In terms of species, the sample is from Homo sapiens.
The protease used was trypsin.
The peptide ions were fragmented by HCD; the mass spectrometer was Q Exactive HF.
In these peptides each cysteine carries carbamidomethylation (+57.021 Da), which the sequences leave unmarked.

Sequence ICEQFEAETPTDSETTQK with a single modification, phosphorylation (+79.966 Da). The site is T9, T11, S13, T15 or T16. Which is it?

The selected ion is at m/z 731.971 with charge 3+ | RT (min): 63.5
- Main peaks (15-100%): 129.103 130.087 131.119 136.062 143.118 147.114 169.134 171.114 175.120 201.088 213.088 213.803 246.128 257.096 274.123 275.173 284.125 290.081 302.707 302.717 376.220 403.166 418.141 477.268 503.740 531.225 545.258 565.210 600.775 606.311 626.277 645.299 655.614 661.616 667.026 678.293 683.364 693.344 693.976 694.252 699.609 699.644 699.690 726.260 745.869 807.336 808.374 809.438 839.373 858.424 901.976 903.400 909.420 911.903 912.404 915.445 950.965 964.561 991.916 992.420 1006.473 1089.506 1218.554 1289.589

The assignment to T9 agrees with y9^2+ at 503.740, y8 at 909.420 and y9 at 1006.473, while the assignment to T11 does not. Checked against y9^2+ at 503.740, y7 at 808.374 and y9 at 1006.473: T9 fits, no fit for S13. The ion evidence from y9^2+ at 503.740, y7 at 808.374 and y9 at 1006.473 matches a modified T9 and not a modification on T15. The peptide is ICEQFEAET[+79.9663]PTDSETTQK, with the modification on T9.

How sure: 0.99
Identified fragments: y1-H2O at 129.103; y1-NH3 at 130.087; y1 at 147.114; int. EA at 201.088; a2 at 246.128; b2 at 274.123; y2 at 275.173; int. CE at 290.081; y3 at 376.220; b3 at 403.166; int. CEQ at 418.141; y4 at 477.268; y9^2+ at 503.740; b4 at 531.225; y10-H3PO4^2+ at 545.258; int. CEQF at 565.210; y5 at 606.311; y12-H3PO4^2+ at 645.299; b5 at 678.293; y6 at 693.344; b6 at 807.336; y7 at 808.374; y8 at 909.420; y16-H3PO4^2+ at 911.903; y16-H3PO4^2+ isotope at 912.404; y17-H3PO4^2+ at 991.916; y17-H3PO4^2+ isotope at 992.420; y9 at 1006.473; y10-H3PO4 at 1089.506; y11-H3PO4 at 1218.554; y12-H3PO4 at 1289.589